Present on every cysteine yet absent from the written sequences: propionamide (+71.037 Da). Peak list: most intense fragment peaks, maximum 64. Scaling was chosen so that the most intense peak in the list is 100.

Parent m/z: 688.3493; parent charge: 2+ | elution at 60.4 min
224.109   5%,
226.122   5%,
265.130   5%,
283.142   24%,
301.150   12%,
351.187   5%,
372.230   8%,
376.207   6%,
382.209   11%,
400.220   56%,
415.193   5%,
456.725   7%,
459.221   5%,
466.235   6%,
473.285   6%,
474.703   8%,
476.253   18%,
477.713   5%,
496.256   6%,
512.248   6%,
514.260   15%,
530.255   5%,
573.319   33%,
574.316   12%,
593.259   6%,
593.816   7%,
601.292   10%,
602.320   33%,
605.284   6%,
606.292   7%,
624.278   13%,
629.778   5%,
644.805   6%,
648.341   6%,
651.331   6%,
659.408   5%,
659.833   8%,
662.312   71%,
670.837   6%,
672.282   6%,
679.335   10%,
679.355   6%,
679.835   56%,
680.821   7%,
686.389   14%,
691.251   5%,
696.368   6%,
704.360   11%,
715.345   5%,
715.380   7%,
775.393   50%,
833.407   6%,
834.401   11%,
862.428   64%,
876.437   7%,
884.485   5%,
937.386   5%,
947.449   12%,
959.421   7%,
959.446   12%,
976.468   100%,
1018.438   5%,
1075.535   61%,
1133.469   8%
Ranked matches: {"GDKVNSLGETAER": "very high"}
Formula: C55H94N18O23 | Calculated mass: 1374.6739 Da | Error: +7.4 ppm | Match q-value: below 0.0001 | From protein: Spectrin alpha chain, non-erythrocytic 1 (SPTAN1, Q13813) | Protein's organism: Homo sapiens | Measured neutral mass: 1374.684 Da | Termini: one end was not made by the enzyme
Fragment ions:
| m/z | ion |
|---|---|
| 476.253 | y4 |
| 605.284 | y5 |
| 662.312 | y6 |
| 775.393 | y7 |
| 862.428 | y8 |
| 976.468 | y9 |
| 1075.535 | y10 |
| 602.320 | y11 2+ |
| 659.833 | y12 2+ |
| 301.150 | b3 |
| 400.220 | b4 |
| 514.260 | b5 |
| 601.292 | b6 |
| 459.221 | y4-NH3 |
| 959.446 | y9-NH3 |
| 283.142 | b3-H2O |
| 382.209 | b4-H2O |
| 496.256 | b5-H2O |
| 696.368 | b7-H2O |
| 679.335 | p-H2O 2+ |
| 679.835 | p-NH3 2+ |

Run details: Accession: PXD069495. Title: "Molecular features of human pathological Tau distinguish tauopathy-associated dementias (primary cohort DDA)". Sample from Homo sapiens. The sample: material: cerebral cortex; clinical group: Alzheimer disease; extract: sarkosyl-insoluble fraction. Digestion protease: trypsin. Tandem mass spectra were obtained on timsTOF Pro.